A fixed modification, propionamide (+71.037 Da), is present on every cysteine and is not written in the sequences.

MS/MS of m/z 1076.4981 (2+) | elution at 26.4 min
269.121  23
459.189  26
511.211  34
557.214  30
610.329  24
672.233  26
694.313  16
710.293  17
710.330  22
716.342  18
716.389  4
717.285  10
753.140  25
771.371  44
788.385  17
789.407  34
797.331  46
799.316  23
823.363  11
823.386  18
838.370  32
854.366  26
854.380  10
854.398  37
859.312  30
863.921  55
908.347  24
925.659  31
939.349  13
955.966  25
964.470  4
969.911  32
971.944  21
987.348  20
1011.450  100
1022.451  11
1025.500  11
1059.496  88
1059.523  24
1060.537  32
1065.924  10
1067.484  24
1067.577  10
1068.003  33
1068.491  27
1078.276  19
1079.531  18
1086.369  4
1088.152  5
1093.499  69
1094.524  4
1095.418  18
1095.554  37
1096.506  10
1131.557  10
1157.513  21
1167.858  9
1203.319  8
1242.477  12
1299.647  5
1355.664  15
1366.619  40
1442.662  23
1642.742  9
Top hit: AGGGGAGGPGASGPAAPSSPSSPSSAR 0.60
Explained peaks: y8 (788.39), y11 (1059.50), y15 (1355.66), y16 (1442.66), b11 (710.33), b13 (854.38), b15 (1022.45), b16 (1093.50), y8-NH3 (771.37), y20-NH3²⁺ (854.40), prec-H2O²⁺ (1067.48), prec-NH3²⁺ (1068.00), internal GGPG (269.12)

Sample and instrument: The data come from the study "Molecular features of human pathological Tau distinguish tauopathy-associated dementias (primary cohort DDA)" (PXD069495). The sample was obtained from Homo sapiens. Sample conditions: material: cerebral cortex; clinical group: Alzheimer disease; extract: sarkosyl-insoluble fraction. The proteins were cleaved with trypsin. Instrument for these spectra: timsTOF Pro.